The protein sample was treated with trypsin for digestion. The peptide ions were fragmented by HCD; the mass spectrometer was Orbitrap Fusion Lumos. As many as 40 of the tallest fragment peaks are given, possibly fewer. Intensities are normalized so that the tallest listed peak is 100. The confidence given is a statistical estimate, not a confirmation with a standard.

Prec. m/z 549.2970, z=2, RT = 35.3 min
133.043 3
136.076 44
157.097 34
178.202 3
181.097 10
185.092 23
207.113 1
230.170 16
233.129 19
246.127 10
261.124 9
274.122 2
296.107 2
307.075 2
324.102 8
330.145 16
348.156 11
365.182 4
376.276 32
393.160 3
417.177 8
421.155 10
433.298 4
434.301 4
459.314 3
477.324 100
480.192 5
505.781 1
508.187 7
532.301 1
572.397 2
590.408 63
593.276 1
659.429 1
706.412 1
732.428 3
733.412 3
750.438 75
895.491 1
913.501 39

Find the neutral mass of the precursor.
With 1.00728 as the proton mass, (m/z − 1.00728) × 2 = 1096.579 Da.

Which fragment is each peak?
  477.324 y2
  750.438 y4
  590.408 y3
  136.076 immonium Y
  913.501 y5
  157.097 a2
  376.276 y1
  185.092 b2
  233.129 int. PY-CO
  230.170 tag ion
  330.145 b3-H2O
  348.156 b3
  421.155 int. PYC[+57.0215]
  246.127 int. C[+57.0215]I-CO
  261.124 int. PY
  324.102 int. YC[+57.0215]
  508.187 b4
  480.192 a4
  733.412 y4-NH3
  133.043 immonium C(cam)
  459.314 y2-H2O
  732.428 y4-H2O
  296.107 int. YC[+57.0215]-CO
  572.397 y3-H2O
  274.122 int. C[+57.0215]I
  895.491 y5-H2O
  505.781 y6(2+)

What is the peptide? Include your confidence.
SPYC[+57.0215]ITK[+229.1629]
Confidence in the match: 99%

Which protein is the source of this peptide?
D-beta-hydroxybutyrate dehydrogenase, mitochondrial (Bdh1, Q80XN0), residues 206 to 212.

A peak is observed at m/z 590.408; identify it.
The peak at m/z 590.408 is the ion y3, which here means the last 3 residues (ITK), charge 1+.

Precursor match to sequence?
Theoretical m/z = 549.2968, thus error = +0.4 ppm.

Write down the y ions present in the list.
y1, y2, y3, y4, y5 and y6.